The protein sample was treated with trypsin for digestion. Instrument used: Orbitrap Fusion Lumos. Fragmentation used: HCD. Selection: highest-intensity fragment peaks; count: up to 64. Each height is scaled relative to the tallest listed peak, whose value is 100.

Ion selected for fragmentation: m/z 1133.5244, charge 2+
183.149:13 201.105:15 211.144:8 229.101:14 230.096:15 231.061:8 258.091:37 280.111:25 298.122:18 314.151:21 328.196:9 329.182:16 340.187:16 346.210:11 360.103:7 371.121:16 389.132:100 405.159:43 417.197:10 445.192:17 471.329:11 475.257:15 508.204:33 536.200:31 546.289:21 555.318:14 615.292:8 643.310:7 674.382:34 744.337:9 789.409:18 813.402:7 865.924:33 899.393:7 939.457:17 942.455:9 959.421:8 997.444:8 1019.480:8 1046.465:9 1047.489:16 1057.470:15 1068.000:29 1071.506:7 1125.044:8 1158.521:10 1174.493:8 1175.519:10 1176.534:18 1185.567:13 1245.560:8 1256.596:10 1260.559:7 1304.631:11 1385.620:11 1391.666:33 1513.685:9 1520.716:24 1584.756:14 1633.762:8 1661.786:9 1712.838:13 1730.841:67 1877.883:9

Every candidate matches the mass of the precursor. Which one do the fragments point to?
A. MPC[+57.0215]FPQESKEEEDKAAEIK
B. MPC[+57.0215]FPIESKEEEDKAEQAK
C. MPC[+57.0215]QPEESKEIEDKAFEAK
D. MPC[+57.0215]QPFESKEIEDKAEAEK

B, i.e. MPC[+57.0215]FPIESKEEEDKAEQAK.

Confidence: 0.99
Fragment matches: {"389.132": "b3", "1730.841": "y15", "405.159": "int. PC[+57.0215]F", "258.091": "int. PC[+57.0215]", "674.382": "y6", "1391.666": "y12", "865.924": "y15^2", "508.204": "a4", "536.200": "b4", "1068.000": "y18^2", "1520.716": "y13", "546.289": "y5", "1176.534": "y10", "789.409": "y7", "939.457": "y16^2", "1047.489": "y9", "340.187": "int. PIE", "329.182": "y3-NH3", "371.121": "b3-H2O", "201.105": "a2", "475.257": "y4", "230.096": "int. PC[+57.0215]-CO", "229.101": "b2", "1712.838": "y15-H2O", "183.149": "int. PI-CO", "1304.631": "y11", "346.210": "y3", "1158.521": "y10-H2O", "1877.883": "y16", "328.196": "y3-H2O", "744.337": "int. PC[+57.0215]FPIE", "211.144": "int. PI", "1019.480": "y17^2", "615.292": "int. PC[+57.0215]FPI"}